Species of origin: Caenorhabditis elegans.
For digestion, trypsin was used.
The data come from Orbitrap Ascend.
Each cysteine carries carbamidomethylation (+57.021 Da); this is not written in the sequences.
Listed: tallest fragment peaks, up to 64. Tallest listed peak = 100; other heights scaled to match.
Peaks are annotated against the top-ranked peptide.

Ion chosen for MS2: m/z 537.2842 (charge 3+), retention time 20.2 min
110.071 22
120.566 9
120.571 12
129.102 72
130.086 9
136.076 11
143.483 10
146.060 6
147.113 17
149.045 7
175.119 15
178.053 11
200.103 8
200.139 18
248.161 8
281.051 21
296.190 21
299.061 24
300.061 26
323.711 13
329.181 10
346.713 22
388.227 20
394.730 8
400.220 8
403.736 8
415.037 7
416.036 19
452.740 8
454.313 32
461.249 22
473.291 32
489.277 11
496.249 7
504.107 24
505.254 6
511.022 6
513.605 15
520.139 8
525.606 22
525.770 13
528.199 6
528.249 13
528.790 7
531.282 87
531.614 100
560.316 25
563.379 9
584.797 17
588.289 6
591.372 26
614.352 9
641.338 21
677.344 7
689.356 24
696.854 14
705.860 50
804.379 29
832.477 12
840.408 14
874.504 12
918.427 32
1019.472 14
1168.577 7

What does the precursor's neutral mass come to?
With 1.00728 as the proton mass, (m/z − 1.00728) × 3 = 1608.831 Da.

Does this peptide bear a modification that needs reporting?
None to report.

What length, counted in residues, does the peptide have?
14 residues.

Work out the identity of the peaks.
110.071 imm(H)
175.119 y1
296.190 b5²⁺
346.713 b6²⁺
388.227 y3
394.730 b7-H2O²⁺
403.736 b7²⁺
452.740 b8-NH3²⁺
454.313 b4
461.249 b8²⁺
489.277 y4
525.770 b9²⁺
531.282 parent-H2O³⁺
531.614 parent-NH3³⁺
560.316 y5
563.379 a5
591.372 b5
689.356 y6
804.379 y7
918.427 y8
1019.472 y9

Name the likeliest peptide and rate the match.
RLLAHTNDEATNVR
Certainty: high

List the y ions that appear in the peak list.
y1, y3, y4, y5, y6, y7, y8 and y9.

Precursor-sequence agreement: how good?
Referenced to the computed m/z of 537.2850, the error is -1.5 ppm.

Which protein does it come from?
Condensin complex subunit 1 (dpy-28, Q9U2M1), residues 432 to 445.

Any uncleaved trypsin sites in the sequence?
Cleavage did not occur after R1; the total is 1.